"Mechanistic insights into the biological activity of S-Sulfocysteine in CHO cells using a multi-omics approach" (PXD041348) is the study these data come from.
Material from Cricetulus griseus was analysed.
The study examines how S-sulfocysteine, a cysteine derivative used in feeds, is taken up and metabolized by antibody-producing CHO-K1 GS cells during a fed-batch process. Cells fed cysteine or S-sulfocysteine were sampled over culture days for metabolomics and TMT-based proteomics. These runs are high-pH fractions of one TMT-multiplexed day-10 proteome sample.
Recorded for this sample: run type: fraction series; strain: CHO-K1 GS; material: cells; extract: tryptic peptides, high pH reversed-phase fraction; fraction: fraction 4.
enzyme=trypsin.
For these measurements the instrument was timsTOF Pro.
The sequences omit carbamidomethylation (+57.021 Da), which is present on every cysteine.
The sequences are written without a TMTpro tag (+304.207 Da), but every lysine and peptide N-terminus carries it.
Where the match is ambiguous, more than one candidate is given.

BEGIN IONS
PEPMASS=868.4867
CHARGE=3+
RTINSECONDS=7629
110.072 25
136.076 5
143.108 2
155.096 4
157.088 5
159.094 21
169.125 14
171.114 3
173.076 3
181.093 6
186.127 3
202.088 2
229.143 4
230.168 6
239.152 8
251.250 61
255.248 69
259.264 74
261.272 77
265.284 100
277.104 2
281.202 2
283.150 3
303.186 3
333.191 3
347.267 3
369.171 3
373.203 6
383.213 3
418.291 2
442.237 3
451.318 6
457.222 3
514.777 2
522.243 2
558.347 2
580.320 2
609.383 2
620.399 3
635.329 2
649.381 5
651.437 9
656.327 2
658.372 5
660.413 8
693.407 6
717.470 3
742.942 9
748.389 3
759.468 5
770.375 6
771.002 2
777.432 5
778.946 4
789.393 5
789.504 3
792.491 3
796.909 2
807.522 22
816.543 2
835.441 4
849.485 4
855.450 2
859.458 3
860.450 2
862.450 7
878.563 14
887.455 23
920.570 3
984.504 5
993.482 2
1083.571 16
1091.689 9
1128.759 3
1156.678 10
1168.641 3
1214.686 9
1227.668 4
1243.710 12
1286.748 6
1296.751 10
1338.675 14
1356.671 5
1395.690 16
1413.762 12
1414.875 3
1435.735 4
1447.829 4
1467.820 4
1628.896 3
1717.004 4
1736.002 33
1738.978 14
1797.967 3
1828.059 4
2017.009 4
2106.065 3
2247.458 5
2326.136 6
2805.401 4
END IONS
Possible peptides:
1. HGDSSVPVWSGVNVAGVSLK - firm
PTMs: only the fixed ones; Chemical formula: C104[13C]14H189N27[15N]4O34; Calculated mass: 2602.4364 Da; Mass error: +0.7 ppm; Matched intensity: 21%; Cleavages seen: 10 of 19; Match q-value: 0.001; Measured neutral mass: 2602.438 Da; Specificity: one end was not made by the enzyme; Order not fixed by the main ion series: H1-V6, G11-V12, N13-V14, G16-V17, S18-L19
Peak identities:
| m/z | ion |
|---|---|
| 110.072 | Imm-H |
| 159.094 | Imm-W |
| 451.318 | y1 |
| 635.329 | b9++ |
| 651.437 | y3 |
| 770.375 | b5-H2O |
| 789.504 | y5-H2O |
| 807.522 | y5 |
| 859.458 | a6 |
| 878.563 | y6 |
| 887.455 | b6 |
| 984.504 | b7 |
| 1083.571 | b8 |
| 1091.689 | y8 |
| 1338.675 | b10-H2O |
| 1356.671 | b10 |
| 1395.690 | b11-H2O |
| 1717.004 | y14 |